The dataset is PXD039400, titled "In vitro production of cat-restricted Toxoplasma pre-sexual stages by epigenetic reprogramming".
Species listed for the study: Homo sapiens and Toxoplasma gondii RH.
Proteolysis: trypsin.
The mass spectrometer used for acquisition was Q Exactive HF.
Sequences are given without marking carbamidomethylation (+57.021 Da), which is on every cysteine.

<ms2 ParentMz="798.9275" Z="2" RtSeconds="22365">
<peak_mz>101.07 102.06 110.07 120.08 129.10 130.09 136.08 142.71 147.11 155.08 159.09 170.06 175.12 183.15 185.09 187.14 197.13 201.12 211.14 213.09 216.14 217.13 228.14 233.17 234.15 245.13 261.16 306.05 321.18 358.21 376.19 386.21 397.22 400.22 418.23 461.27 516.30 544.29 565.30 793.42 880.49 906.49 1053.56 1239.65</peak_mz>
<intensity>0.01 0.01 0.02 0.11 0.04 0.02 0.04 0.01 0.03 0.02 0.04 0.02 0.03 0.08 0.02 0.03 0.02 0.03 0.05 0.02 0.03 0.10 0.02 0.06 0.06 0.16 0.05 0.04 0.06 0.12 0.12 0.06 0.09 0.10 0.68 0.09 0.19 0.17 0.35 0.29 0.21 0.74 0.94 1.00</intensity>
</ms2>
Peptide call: FPLWFLDIFPSSK (99%)
Formula: C82H113N15O18; Calculated mass: 1595.8388 Da; Precursor error: +1.0 ppm; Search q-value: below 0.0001; Observed mass: 1595.840 Da
Annotation:
| m/z | ion |
|---|---|
| 1239.65 | y10 |
| 1053.56 | y9 |
| 906.49 | y8 |
| 418.23 | y4 |
| 565.30 | y5 |
| 793.42 | y7 |
| 516.30 | a4 |
| 544.29 | b4 |
| 245.13 | b2 |
| 358.21 | b3 |
| 376.19 | internal-FLD |
| 120.08 | immonium F |
| 217.13 | a2 |
| 400.22 | y4-H2O |
| 183.15 | internal-PL-CO |
| 233.17 | internal-FL-CO |
| 321.18 | y3 |
| 234.15 | y2 |
| 211.14 | internal-PL |
| 261.16 | internal-FL |
| 129.10 | y1-H2O |
| 159.09 | immonium W |
| 216.14 | y2-H2O |
| 147.11 | y1 |
| 185.09 | internal-PS |
| 130.09 | y1-NH3 |